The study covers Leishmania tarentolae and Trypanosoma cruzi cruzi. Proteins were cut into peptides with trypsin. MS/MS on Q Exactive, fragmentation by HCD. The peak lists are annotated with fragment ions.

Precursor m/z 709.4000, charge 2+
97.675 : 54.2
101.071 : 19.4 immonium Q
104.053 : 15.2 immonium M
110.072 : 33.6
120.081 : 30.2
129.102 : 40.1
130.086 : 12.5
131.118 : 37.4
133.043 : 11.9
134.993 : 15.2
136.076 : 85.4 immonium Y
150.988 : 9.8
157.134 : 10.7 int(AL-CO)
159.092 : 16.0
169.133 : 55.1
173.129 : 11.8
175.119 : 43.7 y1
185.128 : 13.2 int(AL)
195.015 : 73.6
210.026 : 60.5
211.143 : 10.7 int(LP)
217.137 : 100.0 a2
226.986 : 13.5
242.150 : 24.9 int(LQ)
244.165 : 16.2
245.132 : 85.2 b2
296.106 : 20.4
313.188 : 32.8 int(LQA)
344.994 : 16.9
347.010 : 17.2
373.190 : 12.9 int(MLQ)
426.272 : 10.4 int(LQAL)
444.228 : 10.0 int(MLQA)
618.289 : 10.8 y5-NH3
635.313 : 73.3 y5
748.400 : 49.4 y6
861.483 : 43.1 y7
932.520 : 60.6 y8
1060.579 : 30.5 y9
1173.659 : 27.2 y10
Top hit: IMLQALLPYAER
Confidence: 99%
Lower-ranked matches: none
Mods: none; Elemental formula: C65H108N16O17S; Calculated mass: 1416.7799 Da; Error: +3.9 ppm; Backbone bonds with an ion: 7 of 11; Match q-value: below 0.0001; From protein: Fungal lipase-type domain-containing protein (LtaPh_3521900, A0A640KYU5); Location: 166-177; Species: Leishmania tarentolae; Order not shown by the fragments: I1-M2, P8-E11